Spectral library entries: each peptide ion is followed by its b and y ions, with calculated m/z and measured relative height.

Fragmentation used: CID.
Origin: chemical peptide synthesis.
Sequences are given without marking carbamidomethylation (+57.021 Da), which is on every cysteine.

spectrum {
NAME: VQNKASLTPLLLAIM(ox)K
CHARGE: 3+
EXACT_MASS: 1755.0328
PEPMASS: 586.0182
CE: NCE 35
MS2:
  productMz 457.791, rel 999, annotation y8(2+)
  productMz 842.473, rel 410, annotation b8
  productMz 526.809, rel 260, annotation b10(2+)
  productMz 914.574, rel 260, annotation y8
  productMz 478.269, rel 250, annotation y4
  productMz 704.438, rel 200, annotation y6
  productMz 639.893, rel 190, annotation b12(2+)
  productMz 421.740, rel 160, annotation b8(2+)
  productMz 407.232, rel 140, annotation y3
  productMz 564.857, rel 130, annotation y10(2+)
  productMz 508.315, rel 120, annotation y9(2+)
  productMz 591.353, rel 100, annotation y5
  productMz 675.411, rel 90, annotation b13(2+)
  productMz 741.425, rel 80, annotation b7
  productMz 805.471, rel 70, annotation b15(2+)
  productMz 470.272, rel 50, annotation b4
  productMz 817.522, rel 50, annotation y7
  productMz 764.960, rel 40, annotation y14(2+)
  productMz 228.134, rel 30, annotation b2
  productMz 294.148, rel 30, annotation y2
  productMz 371.216, rel 30, annotation b7(2+)
  productMz 731.953, rel 20, annotation b14(2+)
  productMz 342.177, rel 10, annotation b3
  productMz 352.722, rel 10, annotation y6(2+)
  productMz 409.264, rel 10, annotation y7(2+)
  productMz 541.309, rel 10, annotation b5
  productMz 1052.610, rel 10, annotation b10
}

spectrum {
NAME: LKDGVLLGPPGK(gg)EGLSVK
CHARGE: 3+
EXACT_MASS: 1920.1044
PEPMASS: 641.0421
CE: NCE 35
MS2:
  productMz 591.828, rel 999, annotation y11(2+)
  productMz 563.317, rel 799, annotation y10(2+)
  productMz 840.470, rel 639, annotation y16(2+)
  productMz 739.471, rel 310, annotation b7
  productMz 782.956, rel 280, annotation y15(2+)
  productMz 796.493, rel 270, annotation b8
  productMz 1028.573, rel 270, annotation y9
  productMz 704.912, rel 200, annotation y13(2+)
  productMz 1182.648, rel 180, annotation y11
  productMz 1125.626, rel 150, annotation y10
  productMz 626.387, rel 130, annotation b6
  productMz 632.361, rel 130, annotation y6
  productMz 514.790, rel 120, annotation y9(2+)
  productMz 503.319, rel 100, annotation y5
  productMz 513.303, rel 100, annotation b5
  productMz 888.007, rel 100, annotation b17(2+)
  productMz 648.370, rel 90, annotation y12(2+)
  productMz 242.186, rel 70, annotation b2
  productMz 904.517, rel 70, annotation y17(2+)
  productMz 333.213, rel 60, annotation y3
  productMz 931.521, rel 60, annotation y8
  productMz 357.213, rel 50, annotation b3
  productMz 709.904, rel 50, annotation b13(2+)
  productMz 794.956, rel 50, annotation b15(2+)
  productMz 838.473, rel 50, annotation b16(2+)
  productMz 874.499, rel 50, annotation y7
  productMz 754.446, rel 40, annotation y14(2+)
  productMz 246.181, rel 20, annotation y2
  productMz 398.750, rel 20, annotation b8(2+)
  productMz 414.235, rel 20, annotation b4
  productMz 446.297, rel 20, annotation y4
  productMz 738.414, rel 20, annotation b14(2+)
  productMz 893.545, rel 20, annotation b9
  productMz 1295.732, rel 20, annotation y12
  productMz 437.753, rel 10, annotation y7(2+)
  productMz 447.276, rel 10, annotation b9(2+)
  productMz 466.264, rel 10, annotation y8(2+)
  productMz 524.313, rel 10, annotation b11(2+)
}

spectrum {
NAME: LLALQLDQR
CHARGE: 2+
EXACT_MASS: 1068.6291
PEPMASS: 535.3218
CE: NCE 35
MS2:
  productMz 843.468, rel 999, annotation y7
  productMz 659.347, rel 619, annotation y5
  productMz 303.178, rel 589, annotation y2
  productMz 772.431, rel 370, annotation y6
  productMz 298.213, rel 350, annotation b3
  productMz 227.175, rel 310, annotation b2
  productMz 418.204, rel 250, annotation y3
  productMz 767.466, rel 250, annotation b7
  productMz 422.238, rel 160, annotation y7(2+)
  productMz 652.439, rel 160, annotation b6
  productMz 411.297, rel 150, annotation b4
  productMz 478.780, rel 80, annotation y8(2+)
  productMz 895.525, rel 50, annotation b8
  productMz 330.177, rel 30, annotation y5(2+)
  productMz 175.119, rel 20, annotation y1
  productMz 386.719, rel 20, annotation y6(2+)
  productMz 531.289, rel 20, annotation y4
  productMz 539.355, rel 20, annotation b5
  productMz 956.552, rel 20, annotation y8
}

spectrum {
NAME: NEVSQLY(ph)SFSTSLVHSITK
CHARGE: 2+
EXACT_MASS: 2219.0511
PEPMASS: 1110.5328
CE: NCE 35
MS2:
  productMz 1306.700, rel 999, annotation y12
  productMz 1072.600, rel 809, annotation y10
  productMz 939.456, rel 759, annotation y16(2+)
  productMz 1549.730, rel 759, annotation y13
  productMz 988.990, rel 539, annotation y17(2+)
  productMz 585.336, rel 470, annotation y5
  productMz 884.520, rel 460, annotation y8
  productMz 985.568, rel 410, annotation y9
  productMz 1219.668, rel 400, annotation y11
  productMz 1662.814, rel 370, annotation y14
  productMz 886.898, rel 340, annotation b15(2+)
  productMz 684.404, rel 310, annotation y6
  productMz 797.488, rel 290, annotation y7
  productMz 914.366, rel 250, annotation b7
  productMz 986.956, rel 250, annotation b17(2+)
  productMz 1037.480, rel 220, annotation b18(2+)
  productMz 1053.511, rel 220, annotation y18(2+)
  productMz 1772.789, rel 210, annotation b15
  productMz 448.277, rel 200, annotation y4
  productMz 930.414, rel 190, annotation b16(2+)
  productMz 671.336, rel 170, annotation b6
  productMz 1001.398, rel 170, annotation b8
  productMz 1877.904, rel 170, annotation y16
  productMz 831.911, rel 150, annotation y14(2+)
  productMz 895.940, rel 130, annotation y15(2+)
  productMz 653.854, rel 120, annotation y12(2+)
  productMz 1235.498, rel 110, annotation b10
  productMz 1635.730, rel 100, annotation b14
  productMz 1148.466, rel 80, annotation b9
  productMz 1336.546, rel 80, annotation b11
  productMz 430.193, rel 70, annotation b4
  productMz 1859.821, rel 70, annotation b16
  productMz 343.161, rel 60, annotation b3
  productMz 361.245, rel 60, annotation y3
  productMz 1976.973, rel 60, annotation y17
  productMz 536.803, rel 50, annotation y10(2+)
  productMz 1972.905, rel 50, annotation b17
  productMz 558.252, rel 30, annotation b5
  productMz 775.369, rel 30, annotation y13(2+)
  productMz 1423.578, rel 30, annotation b12
  productMz 1536.662, rel 30, annotation b13
  productMz 1790.872, rel 30, annotation y15
  productMz 610.338, rel 20, annotation y11(2+)
}

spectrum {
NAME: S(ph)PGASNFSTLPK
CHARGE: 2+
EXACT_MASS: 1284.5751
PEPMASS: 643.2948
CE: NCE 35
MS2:
  productMz 594.192, rel 999, annotation b6
  productMz 893.473, rel 80, annotation y8
  productMz 244.166, rel 30, annotation y2
  productMz 964.510, rel 30, annotation y9
  productMz 393.117, rel 20, annotation b4
  productMz 545.329, rel 20, annotation y5
  productMz 806.441, rel 20, annotation y7
  productMz 265.058, rel 10, annotation b2
  productMz 322.080, rel 10, annotation b3
  productMz 357.250, rel 10, annotation y3
  productMz 559.796, rel 10, annotation y11(2+)
  productMz 692.398, rel 10, annotation y6
  productMz 1021.531, rel 10, annotation y10
}

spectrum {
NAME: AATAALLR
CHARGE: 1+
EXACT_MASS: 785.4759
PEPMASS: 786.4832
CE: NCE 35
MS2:
  productMz 499.287, rel 999, annotation b6
  productMz 386.203, rel 920, annotation b5
  productMz 612.372, rel 392, annotation b7
  productMz 315.166, rel 313, annotation b4
  productMz 543.361, rel 294, annotation y5
  productMz 288.203, rel 215, annotation y2
  productMz 401.287, rel 215, annotation y3
  productMz 644.409, rel 215, annotation y6
  productMz 472.324, rel 196, annotation y4
  productMz 244.129, rel 176, annotation b3
  productMz 715.446, rel 98, annotation y7
}

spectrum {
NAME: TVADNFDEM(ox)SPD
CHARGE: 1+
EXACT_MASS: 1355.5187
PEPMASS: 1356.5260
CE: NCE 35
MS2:
  productMz 1126.436, rel 999, annotation b10
  productMz 1156.410, rel 568, annotation y10
  productMz 1039.404, rel 442, annotation b9
  productMz 856.303, rel 221, annotation y7
  productMz 892.368, rel 189, annotation b8
  productMz 970.346, rel 189, annotation y8
  productMz 1085.373, rel 189, annotation y9
  productMz 1223.489, rel 147, annotation b11
  productMz 763.326, rel 126, annotation b7
  productMz 709.234, rel 116, annotation y6
  productMz 648.299, rel 42, annotation b6
  productMz 465.165, rel 32, annotation y4
}

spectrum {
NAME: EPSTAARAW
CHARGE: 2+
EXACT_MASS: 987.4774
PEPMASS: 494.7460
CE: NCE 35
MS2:
  productMz 503.272, rel 999, annotation y4
  productMz 486.219, rel 689, annotation b5
  productMz 432.235, rel 659, annotation y3
  productMz 574.310, rel 470, annotation y5
  productMz 205.097, rel 330, annotation y1
  productMz 276.134, rel 280, annotation y2
  productMz 381.698, rel 270, annotation y7(2+)
  productMz 675.357, rel 100, annotation y6
  productMz 392.701, rel 70, annotation b8(2+)
  productMz 762.389, rel 70, annotation y7
  productMz 338.182, rel 60, annotation y6(2+)
  productMz 859.442, rel 60, annotation y8
  productMz 430.225, rel 50, annotation y8(2+)
  productMz 784.395, rel 50, annotation b8
  productMz 287.658, rel 40, annotation y5(2+)
  productMz 357.182, rel 40, annotation b7(2+)
  productMz 415.182, rel 30, annotation b4
  productMz 227.103, rel 10, annotation b2
  productMz 314.135, rel 10, annotation b3
  productMz 557.257, rel 10, annotation b6
  productMz 713.358, rel 10, annotation b7
}